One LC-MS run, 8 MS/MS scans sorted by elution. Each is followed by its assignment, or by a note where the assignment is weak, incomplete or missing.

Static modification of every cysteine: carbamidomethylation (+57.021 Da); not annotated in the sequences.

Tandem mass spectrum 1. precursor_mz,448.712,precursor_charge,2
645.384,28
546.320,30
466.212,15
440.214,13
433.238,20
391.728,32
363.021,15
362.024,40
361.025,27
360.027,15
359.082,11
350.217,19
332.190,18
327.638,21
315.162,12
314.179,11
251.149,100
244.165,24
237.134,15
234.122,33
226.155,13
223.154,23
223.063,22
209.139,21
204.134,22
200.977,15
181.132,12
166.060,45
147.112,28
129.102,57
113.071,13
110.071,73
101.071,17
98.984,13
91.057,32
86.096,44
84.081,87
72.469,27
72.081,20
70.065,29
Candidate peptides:
#1 GMFEDIGK 0.25
Measured neutral mass: 895.409 Da
Marked peaks: 84.08 = Imm-K-NH3; 129.10 = y1-H2O; 86.10 = Imm-L/I; 147.11 = y1; 204.13 = y2

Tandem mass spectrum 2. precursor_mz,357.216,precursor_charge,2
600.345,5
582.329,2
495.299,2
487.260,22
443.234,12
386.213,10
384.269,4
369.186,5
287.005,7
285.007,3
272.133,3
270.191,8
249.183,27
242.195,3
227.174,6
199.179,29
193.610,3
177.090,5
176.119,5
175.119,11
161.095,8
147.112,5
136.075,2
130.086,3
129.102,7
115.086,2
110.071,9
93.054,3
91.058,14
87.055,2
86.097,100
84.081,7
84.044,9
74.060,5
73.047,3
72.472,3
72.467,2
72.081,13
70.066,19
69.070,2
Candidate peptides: none found
Measured neutral mass: 712.417 Da

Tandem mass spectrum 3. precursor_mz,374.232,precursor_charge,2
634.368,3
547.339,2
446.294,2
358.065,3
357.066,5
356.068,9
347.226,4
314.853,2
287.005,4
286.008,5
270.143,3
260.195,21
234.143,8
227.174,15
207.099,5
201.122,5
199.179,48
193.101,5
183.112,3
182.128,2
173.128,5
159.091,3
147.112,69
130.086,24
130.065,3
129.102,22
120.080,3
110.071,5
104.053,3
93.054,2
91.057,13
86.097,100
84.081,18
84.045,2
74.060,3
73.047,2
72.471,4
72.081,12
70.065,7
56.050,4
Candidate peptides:
#1 LSTVLSK 0.95
PTMs: none | Explained intensity: 61% | Bonds covered: 6 of 6 | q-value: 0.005 | Protein: Cytochrome c (NITMOv2_2277, A0A0K2GCL8) | Protein positions: 74-80 | Measured neutral mass: 746.449 Da
Marked peaks: 86.10 = Imm-L/I; 147.11 = y1; 130.09 = y1-NH3; 129.10 = y1-H2O; 84.08 = Imm-K-NH3; 72.08 = Imm-V; 234.14 = y2; 201.12 = b2; 173.13 = a2; 347.23 = y3; 183.11 = b2-H2O; 634.37 = y6; 74.06 = Imm-T; 446.29 = y4; 547.34 = y5

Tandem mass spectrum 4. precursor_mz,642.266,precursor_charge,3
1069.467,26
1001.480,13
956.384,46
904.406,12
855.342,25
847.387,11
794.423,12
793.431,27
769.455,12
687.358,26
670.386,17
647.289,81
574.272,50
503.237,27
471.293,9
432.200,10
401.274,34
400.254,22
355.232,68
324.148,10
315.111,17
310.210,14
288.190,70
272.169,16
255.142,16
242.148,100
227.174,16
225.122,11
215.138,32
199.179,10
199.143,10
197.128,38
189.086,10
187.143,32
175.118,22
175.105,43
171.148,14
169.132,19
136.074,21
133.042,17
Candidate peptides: no reliable match
Measured neutral mass: 1923.776 Da

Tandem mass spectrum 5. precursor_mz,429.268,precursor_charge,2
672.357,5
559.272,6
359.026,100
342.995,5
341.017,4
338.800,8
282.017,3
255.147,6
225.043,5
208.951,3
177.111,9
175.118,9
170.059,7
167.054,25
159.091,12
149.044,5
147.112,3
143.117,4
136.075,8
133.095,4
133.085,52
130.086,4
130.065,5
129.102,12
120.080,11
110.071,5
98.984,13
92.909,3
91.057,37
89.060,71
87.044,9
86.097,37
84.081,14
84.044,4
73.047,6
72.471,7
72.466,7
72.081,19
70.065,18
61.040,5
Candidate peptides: unknown
Measured neutral mass: 856.521 Da

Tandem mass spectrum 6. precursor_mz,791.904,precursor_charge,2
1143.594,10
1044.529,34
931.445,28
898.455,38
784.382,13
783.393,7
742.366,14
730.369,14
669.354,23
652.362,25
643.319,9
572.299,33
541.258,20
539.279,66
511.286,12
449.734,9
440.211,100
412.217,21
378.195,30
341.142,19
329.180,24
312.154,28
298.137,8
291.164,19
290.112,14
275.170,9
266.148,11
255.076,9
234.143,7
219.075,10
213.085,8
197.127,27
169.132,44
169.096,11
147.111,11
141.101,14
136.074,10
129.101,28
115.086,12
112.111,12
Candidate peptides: no reliable match
Measured neutral mass: 1581.793 Da

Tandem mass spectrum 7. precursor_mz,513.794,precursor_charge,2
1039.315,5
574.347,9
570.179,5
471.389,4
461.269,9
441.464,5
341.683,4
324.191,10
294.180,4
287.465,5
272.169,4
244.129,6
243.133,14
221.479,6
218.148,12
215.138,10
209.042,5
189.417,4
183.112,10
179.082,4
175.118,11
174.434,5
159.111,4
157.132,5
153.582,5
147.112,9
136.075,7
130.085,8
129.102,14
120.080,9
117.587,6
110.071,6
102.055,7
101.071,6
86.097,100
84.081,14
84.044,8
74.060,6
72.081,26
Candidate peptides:
#1 [-17.0265]-QVLELSGVAK 0.70
Measured neutral mass: 1025.573 Da
Marked peaks: 86.10 = Imm-L/I; 72.08 = Imm-V; 243.13 = LE internal; 84.08 = Imm-K-NH3; 129.10 = y1-H2O; 218.15 = y2; 215.14 = LE-CO internal; 324.19 = b3; 183.11 = a2; 461.27 = y5; 574.35 = y6; 147.11 = y1; 130.09 = y1-NH3; 84.04 = a1; 102.06 = Imm-E; 101.07 = Imm-Q; 244.13 = SGV internal

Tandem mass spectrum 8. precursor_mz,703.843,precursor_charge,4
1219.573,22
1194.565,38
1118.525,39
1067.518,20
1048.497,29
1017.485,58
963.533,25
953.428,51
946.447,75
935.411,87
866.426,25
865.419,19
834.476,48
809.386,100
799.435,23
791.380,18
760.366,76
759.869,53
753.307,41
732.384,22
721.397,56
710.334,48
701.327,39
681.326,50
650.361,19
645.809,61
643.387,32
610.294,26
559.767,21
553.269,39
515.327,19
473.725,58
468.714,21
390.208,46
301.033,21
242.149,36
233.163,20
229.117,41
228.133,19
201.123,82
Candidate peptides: unknown
Measured neutral mass: 2811.343 Da
Some peaks fit a peptide that may have been co-isolated: TLNHGDDISLQVVEATTAHQQYGTGR (4+, m/z 703.59): 390.21 = y4; 553.27 = y5; 809.39 = y7; 946.45 = y8; 953.43 = b9; 1017.49 = y9

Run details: The material is from Nitrospira moscoviensis. Experimental condition: run type: fraction series; strain: M-1; genome: NZ_CP011801.1; material: cells; medium: NOB mineral salts medium with nitrite; setting: membrane bioreactor, steady state; extract: soluble protein fraction, high pH reversed-phase fractionated; fraction: high pH fraction 4. For digestion, trypsin was used. Data acquired on Q Exactive.